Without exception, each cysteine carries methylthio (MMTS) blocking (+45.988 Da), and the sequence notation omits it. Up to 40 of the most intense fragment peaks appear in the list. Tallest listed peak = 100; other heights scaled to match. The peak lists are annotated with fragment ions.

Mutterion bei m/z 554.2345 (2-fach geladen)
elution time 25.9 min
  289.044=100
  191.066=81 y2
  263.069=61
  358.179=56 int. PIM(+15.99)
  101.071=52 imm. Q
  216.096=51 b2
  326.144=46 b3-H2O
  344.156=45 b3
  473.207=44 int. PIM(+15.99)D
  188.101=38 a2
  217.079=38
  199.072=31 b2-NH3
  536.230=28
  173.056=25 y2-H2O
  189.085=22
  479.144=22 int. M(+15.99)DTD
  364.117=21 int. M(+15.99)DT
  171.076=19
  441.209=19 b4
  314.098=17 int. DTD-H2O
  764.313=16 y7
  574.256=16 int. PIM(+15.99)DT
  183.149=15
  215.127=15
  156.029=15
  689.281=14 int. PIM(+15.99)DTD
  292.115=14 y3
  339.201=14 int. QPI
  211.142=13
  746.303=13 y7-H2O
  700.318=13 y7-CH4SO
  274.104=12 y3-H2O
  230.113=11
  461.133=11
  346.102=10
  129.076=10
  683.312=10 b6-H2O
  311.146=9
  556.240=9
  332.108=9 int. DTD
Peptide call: NTQPIM(+15.99)DTDG
Probability: 0.95
Molecular formula: C43H70N12O20S
Error: -0.5 ppm
Intensity explained: 64%
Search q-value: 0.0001
Peptide ends: one end was not made by the enzyme

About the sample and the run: Proteolysis was carried out with trypsin. Measurements were performed with LTQ Orbitrap Elite as the instrument.